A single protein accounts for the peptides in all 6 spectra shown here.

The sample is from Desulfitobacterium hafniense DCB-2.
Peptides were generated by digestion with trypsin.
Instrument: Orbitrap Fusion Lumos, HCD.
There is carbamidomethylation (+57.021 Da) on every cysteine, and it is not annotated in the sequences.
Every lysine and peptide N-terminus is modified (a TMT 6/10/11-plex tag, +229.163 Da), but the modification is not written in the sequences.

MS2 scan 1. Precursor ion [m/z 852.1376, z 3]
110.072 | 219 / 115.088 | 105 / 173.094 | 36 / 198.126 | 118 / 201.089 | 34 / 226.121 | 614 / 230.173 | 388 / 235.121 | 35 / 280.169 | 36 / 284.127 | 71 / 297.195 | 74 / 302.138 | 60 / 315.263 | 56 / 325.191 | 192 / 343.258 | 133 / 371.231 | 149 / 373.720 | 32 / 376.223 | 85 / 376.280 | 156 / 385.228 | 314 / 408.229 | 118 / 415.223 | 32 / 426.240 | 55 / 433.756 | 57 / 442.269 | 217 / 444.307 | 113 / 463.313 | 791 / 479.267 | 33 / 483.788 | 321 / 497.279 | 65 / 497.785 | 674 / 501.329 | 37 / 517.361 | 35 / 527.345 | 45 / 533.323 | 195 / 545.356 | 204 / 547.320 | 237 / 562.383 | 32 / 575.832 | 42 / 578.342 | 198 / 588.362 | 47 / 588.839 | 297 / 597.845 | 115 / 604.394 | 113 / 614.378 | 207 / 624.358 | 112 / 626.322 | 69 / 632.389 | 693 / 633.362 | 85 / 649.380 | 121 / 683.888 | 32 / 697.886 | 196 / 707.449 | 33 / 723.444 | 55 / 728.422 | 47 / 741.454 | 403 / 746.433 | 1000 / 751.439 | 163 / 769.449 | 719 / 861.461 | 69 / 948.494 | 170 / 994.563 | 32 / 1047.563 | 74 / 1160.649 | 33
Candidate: LTTSHPQVTAELVSDPADSK (prob. 0.99)
Annotated peaks: immonium H = 110.072, TA internal = 173.094, PQ-CO internal = 198.126, AE internal = 201.089, PQ internal = 226.121, cleaved tag = 230.173, HP internal = 235.121, DPA internal = 284.127, TAE internal = 302.138, a1 = 315.263, y4^2 = 325.191, b1 = 343.258, y5^2 = 373.720, b5-H2O^2 = 376.223, y1 = 376.280, b5^2 = 385.228, TAEL internal = 415.223, PQVT internal = 426.240, b6^2 = 433.756, b2 = 444.307, y2 = 463.313, PQVTA internal = 497.279, b7^2 = 497.785, a3 = 517.361, b3-H2O = 527.345, b3 = 545.356, b8^2 = 547.320, y3 = 578.342, b9-H2O^2 = 588.839, b9^2 = 597.845, a4 = 604.394, b4-H2O = 614.378, b10-H2O^2 = 624.358, PQVTAE internal = 626.322, b4 = 632.389, b10^2 = 633.362, y4 = 649.380, b11^2 = 697.886, y5-H2O = 728.422, a5 = 741.454, y5 = 746.433, b5-H2O = 751.439, b5 = 769.449, y6 = 861.461, y7 = 948.494, b7 = 994.563, y8 = 1047.563, y9 = 1160.649

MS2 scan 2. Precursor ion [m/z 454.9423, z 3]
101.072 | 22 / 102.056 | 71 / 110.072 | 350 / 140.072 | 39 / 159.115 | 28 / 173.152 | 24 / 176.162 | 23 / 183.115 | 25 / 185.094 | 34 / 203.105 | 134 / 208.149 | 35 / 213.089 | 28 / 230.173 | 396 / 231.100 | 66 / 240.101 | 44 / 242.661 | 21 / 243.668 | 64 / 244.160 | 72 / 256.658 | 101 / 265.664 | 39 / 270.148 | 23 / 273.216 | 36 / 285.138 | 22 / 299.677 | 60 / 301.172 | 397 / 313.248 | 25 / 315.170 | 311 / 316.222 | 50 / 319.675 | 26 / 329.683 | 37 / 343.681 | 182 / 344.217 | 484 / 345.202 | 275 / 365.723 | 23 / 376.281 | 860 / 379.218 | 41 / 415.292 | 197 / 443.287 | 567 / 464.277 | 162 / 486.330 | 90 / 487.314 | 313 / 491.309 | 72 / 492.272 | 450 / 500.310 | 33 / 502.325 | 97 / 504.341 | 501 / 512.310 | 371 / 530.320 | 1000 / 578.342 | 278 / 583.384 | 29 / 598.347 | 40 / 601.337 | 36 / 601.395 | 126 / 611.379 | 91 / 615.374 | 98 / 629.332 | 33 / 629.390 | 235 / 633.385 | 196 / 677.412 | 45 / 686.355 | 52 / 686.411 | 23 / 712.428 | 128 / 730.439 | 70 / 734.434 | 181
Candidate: NVSVTEQK (prob. 0.99)
Annotated peaks: immonium Q = 101.072, immonium E = 102.056, TE-CO internal = 203.105, TE-H2O internal = 213.089, cleaved tag = 230.173, TE internal = 231.100, y2-NH3^2 = 244.160, a1 = 316.222, b1 = 344.217, y1 = 376.281, a2 = 415.292, b2 = 443.287, y2-H2O = 486.330, y2-NH3 = 487.314, a3 = 502.325, y2 = 504.341, b3-H2O = 512.310, b3 = 530.320, a4 = 601.395, b4-H2O = 611.379, y3-H2O = 615.374, b4 = 629.390, y3 = 633.385, b5-H2O = 712.428, b5 = 730.439, y4 = 734.434

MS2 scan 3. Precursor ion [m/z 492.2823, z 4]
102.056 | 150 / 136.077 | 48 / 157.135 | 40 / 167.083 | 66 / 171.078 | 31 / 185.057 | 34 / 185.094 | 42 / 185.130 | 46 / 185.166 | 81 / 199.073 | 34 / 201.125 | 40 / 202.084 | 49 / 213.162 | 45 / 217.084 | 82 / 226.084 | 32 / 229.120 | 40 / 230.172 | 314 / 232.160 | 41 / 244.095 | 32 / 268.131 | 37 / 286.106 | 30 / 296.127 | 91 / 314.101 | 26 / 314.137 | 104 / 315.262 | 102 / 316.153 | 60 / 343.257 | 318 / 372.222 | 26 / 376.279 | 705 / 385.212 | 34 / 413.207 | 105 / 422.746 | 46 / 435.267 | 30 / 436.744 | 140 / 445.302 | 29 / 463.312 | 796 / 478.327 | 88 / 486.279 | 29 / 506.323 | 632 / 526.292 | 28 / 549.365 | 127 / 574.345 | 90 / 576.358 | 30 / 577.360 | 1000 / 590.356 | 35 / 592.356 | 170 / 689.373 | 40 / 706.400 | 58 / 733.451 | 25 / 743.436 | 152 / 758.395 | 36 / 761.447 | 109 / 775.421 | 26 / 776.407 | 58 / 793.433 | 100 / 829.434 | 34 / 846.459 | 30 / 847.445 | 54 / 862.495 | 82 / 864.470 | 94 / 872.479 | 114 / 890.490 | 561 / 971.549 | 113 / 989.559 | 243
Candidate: LYAPSEVIASNESK (prob. 0.99)
Annotated peaks: immonium E = 102.056, immonium Y = 136.077, IA-CO internal = 157.135, PS-H2O internal = 167.083, PS internal = 185.094, IA internal = 185.130, VI-CO internal = 185.166, SE-H2O internal = 199.073, EV-CO internal = 201.125, SN internal = 202.084, VI internal = 213.162, SE internal = 217.084, NE-H2O internal = 226.084, EV internal = 229.120, cleaved tag = 230.172, y2^2 = 232.160, NE internal = 244.095, PSE-H2O internal = 296.127, PSE internal = 314.137, a1 = 315.262, SEV internal = 316.153, b1 = 343.257, y1 = 376.279, PSEV internal = 413.207, y2-H2O = 445.302, y2 = 463.312, a2 = 478.327, b2 = 506.323, PSEVI internal = 526.292, a3 = 549.365, y3-H2O = 574.345, b3 = 577.360, y3 = 592.356, y4-NH3 = 689.373, y4 = 706.400, a5 = 733.451, b5-H2O = 743.436, b5 = 761.447, y5-H2O = 775.421, y5-NH3 = 776.407, y5 = 793.433, y6-H2O = 846.459, y6-NH3 = 847.445, a6 = 862.495, y6 = 864.470, b6-H2O = 872.479, b6 = 890.490, b7-H2O = 971.549, b7 = 989.559

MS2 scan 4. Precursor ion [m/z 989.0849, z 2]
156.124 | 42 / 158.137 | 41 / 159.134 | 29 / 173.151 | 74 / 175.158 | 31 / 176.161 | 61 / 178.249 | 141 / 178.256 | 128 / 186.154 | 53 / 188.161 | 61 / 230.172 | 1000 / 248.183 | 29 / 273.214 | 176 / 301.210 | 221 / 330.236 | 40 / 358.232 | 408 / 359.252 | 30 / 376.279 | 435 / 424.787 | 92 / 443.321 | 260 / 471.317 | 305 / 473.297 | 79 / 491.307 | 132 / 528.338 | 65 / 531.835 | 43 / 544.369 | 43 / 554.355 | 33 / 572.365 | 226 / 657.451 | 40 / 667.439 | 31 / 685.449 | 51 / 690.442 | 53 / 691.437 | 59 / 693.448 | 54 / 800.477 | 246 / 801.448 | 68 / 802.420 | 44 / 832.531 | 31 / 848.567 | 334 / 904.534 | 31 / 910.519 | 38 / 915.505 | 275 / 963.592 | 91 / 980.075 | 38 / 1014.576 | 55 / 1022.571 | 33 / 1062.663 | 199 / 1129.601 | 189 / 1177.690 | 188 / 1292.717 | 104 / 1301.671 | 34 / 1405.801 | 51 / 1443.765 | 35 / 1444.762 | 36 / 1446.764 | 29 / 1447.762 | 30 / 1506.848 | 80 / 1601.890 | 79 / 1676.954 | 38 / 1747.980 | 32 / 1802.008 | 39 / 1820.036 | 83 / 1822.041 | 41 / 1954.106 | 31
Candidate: AGITIDDVDKDK (prob. 0.99)
Annotated peaks: cleaved tag = 230.172, a1 = 273.214, b1 = 301.210, a2 = 330.236, b2 = 358.232, y1-NH3 = 359.252, y1 = 376.279, a3 = 443.321, b3 = 471.317, y2-H2O = 473.297, y2 = 491.307, a4 = 544.369, b4-H2O = 554.355, b4 = 572.365, a5 = 657.451, b5-H2O = 667.439, b5 = 685.449, b6 = 800.477, b11^2 = 801.448, y3 = 848.567, b7 = 915.505, y4 = 963.592, parent-H2O^2 = 980.075, b8 = 1014.576, y5 = 1062.663, b9 = 1129.601, y6 = 1177.690, y7 = 1292.717, y8 = 1405.801, y9 = 1506.848, b11 = 1601.890, y11 = 1676.954

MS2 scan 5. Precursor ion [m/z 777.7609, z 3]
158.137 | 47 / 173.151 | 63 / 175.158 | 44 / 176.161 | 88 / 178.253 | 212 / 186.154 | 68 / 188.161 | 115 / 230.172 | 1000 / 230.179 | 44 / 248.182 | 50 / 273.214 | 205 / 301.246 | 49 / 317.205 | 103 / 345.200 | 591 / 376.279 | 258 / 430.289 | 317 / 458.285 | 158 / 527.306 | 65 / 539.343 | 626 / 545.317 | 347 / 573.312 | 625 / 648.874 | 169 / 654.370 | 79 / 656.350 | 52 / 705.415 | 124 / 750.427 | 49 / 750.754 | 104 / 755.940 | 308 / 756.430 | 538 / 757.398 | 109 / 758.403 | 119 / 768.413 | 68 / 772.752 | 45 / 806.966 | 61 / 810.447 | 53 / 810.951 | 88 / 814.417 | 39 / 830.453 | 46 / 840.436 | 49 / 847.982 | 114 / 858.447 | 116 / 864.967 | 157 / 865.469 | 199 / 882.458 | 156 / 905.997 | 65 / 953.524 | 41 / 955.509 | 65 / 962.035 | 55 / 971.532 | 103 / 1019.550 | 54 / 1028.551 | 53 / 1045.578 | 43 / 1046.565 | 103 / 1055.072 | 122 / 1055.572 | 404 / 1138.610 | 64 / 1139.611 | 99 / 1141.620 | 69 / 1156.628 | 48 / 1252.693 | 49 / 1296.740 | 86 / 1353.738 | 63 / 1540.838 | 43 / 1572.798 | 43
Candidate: DIDM(+15.99)TTLGKNNDYK (prob. 0.99)
Annotated peaks: cleaved tag = 230.172, a1 = 317.205, b1 = 345.200, y1 = 376.279, a2 = 430.289, b2 = 458.285, y2 = 539.343, a3 = 545.317, b3 = 573.312, y7^2 = 648.874, y3 = 654.370, b4-CH4SO = 656.350, y8^2 = 705.415, y9^2 = 755.940, parent-CH4SO^3 = 756.430, b5-CH4SO = 757.398, y4 = 768.413, b11-H2O^2 = 830.453, b6-CH4SO = 858.447, y5 = 882.458, b7-CH4SO = 971.532, b8-CH4SO = 1028.551, y7 = 1296.740

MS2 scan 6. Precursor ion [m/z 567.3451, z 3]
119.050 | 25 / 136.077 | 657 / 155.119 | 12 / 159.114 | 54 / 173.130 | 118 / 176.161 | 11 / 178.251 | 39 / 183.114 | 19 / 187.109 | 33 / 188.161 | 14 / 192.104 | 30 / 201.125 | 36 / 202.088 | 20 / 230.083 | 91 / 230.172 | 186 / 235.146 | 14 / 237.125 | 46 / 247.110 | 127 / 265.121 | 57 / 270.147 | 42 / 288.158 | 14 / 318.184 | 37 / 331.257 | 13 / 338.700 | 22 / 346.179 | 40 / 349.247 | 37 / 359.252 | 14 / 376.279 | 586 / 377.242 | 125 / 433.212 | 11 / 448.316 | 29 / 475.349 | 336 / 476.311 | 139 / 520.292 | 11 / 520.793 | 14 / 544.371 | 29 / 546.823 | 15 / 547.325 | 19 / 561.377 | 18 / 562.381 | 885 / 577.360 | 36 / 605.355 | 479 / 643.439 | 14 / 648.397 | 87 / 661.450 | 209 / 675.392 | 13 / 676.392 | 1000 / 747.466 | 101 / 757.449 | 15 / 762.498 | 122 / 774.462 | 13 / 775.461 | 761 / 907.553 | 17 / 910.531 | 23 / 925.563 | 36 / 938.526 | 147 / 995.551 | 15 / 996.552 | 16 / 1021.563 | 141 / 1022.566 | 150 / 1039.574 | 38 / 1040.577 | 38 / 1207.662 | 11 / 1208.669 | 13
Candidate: FVEAVYTVSVK (prob. 0.99)
Annotated peaks: immonium Y = 136.077, VS-CO internal = 159.114, TV-CO internal = 173.130, TV-H2O internal = 183.114, VS internal = 187.109, TV internal = 201.125, cleaved tag = 230.172, YT-CO internal = 237.125, YT-H2O internal = 247.110, YT internal = 265.121, TVS-H2O internal = 270.147, TVS internal = 288.158, a1 = 349.247, y1-NH3 = 359.252, y1 = 376.279, b1 = 377.242, a2 = 448.316, y2 = 475.349, b2 = 476.311, y3-H2O = 544.371, y3 = 562.381, a3 = 577.360, b3 = 605.355, y4-H2O = 643.439, a4 = 648.397, y4 = 661.450, b4 = 676.392, a5 = 747.466, b5-H2O = 757.449, y5 = 762.498, b5 = 775.461, y6-H2O = 907.553, a6 = 910.531, y6 = 925.563, b6 = 938.526, b7-H2O = 1021.563, b7-H2O 13C = 1022.566, b7 = 1039.574, b7 13C = 1040.577, b9-H2O = 1207.662, b9-H2O 13C = 1208.669

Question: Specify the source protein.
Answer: Putative cell wall binding repeat 2-containing protein (Dhaf_4483, B8FWI6).

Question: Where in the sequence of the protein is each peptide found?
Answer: FVEAVYTVSVK (369-379), NVSVTEQK (389-396), LTTSHPQVTAELVSDPADSK (564-583), LYAPSEVIASNESK (631-644), DIDMTTLGKNNDYK (780-793), AGITIDDVDKDK (1023-1034).

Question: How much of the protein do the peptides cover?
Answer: 79 of 1135 residues, which is 7%.